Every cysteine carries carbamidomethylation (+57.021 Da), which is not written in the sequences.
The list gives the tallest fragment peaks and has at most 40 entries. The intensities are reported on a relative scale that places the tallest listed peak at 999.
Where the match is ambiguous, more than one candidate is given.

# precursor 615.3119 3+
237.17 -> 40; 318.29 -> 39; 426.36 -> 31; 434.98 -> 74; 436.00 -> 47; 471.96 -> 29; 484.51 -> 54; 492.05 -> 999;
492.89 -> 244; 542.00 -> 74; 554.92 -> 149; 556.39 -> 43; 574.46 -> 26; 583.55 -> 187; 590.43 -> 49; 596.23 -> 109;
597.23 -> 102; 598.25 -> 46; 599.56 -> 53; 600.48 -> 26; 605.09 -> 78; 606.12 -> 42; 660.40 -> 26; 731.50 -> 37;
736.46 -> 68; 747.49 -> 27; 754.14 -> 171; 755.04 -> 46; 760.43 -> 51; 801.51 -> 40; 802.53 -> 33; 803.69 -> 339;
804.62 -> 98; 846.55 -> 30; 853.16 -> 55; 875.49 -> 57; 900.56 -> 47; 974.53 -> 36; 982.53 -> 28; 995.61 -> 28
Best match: VGP[+15.9949]P[+15.9949]GPAGAP[+15.9949]GP[+15.9949]AGPLGEPGK
Probability correct: 20%
Lower-ranked matches: VGPP[+15.9949]GP[+15.9949]AGAP[+15.9949]GP[+15.9949]AGPLGEPGK (confidence 10%); VGP[+15.9949]P[+15.9949]GPAGAP[+15.9949]GPAGPLGEP[+15.9949]GK (confidence 5%)
The doubt is over which residue is modified.
Precursor neutral mass: 1842.914 Da
Fragment annotation (top candidate):
y12++: 554.92
b14++: 574.46
y17++: 731.50
y8: 754.14
y8 13C: 755.04
y11: 995.61

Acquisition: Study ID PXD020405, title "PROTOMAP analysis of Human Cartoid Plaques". Sample from Homo sapiens. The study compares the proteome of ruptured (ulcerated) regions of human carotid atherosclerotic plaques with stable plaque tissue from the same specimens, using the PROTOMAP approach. Experimental condition: material: carotid atherosclerotic plaque tissue; clinical group: carotid atherosclerosis; method: SDS-PAGE in-gel tryptic digest, label-free LC-MS/MS; fraction: gel band 3. Protein digestion was performed with trypsin. Fragmented by CID. Low-resolution MS/MS; allow 0.5 m/z on fragment masses.